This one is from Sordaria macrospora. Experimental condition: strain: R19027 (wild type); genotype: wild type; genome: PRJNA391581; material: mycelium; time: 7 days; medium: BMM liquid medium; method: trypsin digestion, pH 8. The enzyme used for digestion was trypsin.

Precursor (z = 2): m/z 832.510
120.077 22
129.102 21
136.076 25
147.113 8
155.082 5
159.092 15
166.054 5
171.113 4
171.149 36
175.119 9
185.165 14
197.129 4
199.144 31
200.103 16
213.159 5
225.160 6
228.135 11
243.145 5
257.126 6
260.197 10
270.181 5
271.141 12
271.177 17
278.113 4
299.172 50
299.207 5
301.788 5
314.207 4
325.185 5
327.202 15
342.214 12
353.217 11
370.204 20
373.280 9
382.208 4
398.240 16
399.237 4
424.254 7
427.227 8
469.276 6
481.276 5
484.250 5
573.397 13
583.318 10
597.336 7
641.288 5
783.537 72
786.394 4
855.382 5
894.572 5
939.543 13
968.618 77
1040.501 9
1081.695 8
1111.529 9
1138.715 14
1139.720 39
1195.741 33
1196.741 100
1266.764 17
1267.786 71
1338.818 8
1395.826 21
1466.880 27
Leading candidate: VVAGAAGGIGQPLSLLLK
P(correct): 99%
Other candidates: none found
PTMs: none
Monoisotopic mass: 1663.0032 Da
Cleavages seen: 13 of 17
Species: Sordaria macrospora
Precursor neutral mass: 1663.005 Da
Specificity: one end was not made by the enzyme
Order not shown by the fragments: G10-Q11, P12-L13, S14-L15
Peak labels:
147.11: y1
260.20: y2
373.28: y3
573.40: y5
783.54: y7
968.62: y9
1081.70: y10
1138.72: y11
1195.74: y12
199.14: b2
270.18: b3
327.20: b4
398.24: b5
469.28: b6
583.32: b8
129.10: y1-H2O
894.57: y8-NH3
171.15: a2
299.21: a4
200.10: AGA internal
228.14: VAG internal
257.13: GAAG internal
271.14: AGAA internal
299.17: IGQ internal
314.21: LSL internal